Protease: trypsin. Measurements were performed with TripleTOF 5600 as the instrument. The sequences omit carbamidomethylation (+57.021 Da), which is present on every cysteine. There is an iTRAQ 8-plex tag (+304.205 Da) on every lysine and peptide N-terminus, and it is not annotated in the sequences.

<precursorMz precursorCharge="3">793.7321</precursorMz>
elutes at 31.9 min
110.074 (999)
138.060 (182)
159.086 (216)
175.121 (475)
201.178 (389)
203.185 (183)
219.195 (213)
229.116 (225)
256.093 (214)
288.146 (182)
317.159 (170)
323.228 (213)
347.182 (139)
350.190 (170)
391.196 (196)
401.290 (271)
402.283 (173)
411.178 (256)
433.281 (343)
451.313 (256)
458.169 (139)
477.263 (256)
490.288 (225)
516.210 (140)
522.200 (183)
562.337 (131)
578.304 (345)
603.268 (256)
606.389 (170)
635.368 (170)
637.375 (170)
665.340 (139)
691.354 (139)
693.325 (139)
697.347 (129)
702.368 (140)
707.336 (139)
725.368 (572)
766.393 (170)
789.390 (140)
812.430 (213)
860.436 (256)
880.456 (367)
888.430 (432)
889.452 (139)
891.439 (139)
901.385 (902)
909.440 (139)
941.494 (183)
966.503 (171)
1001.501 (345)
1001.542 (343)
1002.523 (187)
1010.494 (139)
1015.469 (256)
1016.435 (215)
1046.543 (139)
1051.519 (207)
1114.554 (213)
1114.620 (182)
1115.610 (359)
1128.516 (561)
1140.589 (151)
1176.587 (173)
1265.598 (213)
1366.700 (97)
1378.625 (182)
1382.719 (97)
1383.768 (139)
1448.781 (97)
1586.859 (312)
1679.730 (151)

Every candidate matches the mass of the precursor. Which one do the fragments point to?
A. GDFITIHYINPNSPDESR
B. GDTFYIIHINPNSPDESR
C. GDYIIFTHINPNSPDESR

Pick B, GDTFYIIHINPNSPDESR.

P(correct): 99%
Marked peaks:
110.074	immonium H
901.385	y8
725.368	b4
1128.516	y10
175.121	y1
888.430	b5
880.456	b13-17^2
578.304	b3
1001.542	b6
477.263	b2
603.268	y5
1265.598	y11
391.196	y3
1114.620	b7